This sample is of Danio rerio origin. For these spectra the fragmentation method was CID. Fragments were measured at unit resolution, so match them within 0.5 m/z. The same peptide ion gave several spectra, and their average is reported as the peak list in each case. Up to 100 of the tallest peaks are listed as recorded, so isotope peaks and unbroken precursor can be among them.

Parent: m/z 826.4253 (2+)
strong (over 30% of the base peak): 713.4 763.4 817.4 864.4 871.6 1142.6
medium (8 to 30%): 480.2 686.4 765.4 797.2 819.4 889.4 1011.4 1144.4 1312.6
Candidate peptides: {"LILGLMM[Oxidation]TPADFDAK": "good", "LILGLM[Oxidation]MTPADFDAK": "speculative"}
The doubt is over which residue is modified.
Elemental formula: C74H122N16O22S2
Calculated monoisotopic mass: 1650.8361 Da
Explained intensity: 73%
Cleavages seen: 7 of 14
Order taken from the database: G4-L5, P9-D11, F12-K15
Interpreted peaks (best match):
m/z 763.4: y7
m/z 713.4: y13^2+
m/z 817.4: parent-H2O^2+
m/z 864.4: y8
m/z 1142.6: y10
m/z 1011.4: y9
m/z 1312.6: y12
m/z 889.4: b8
m/z 480.2: y4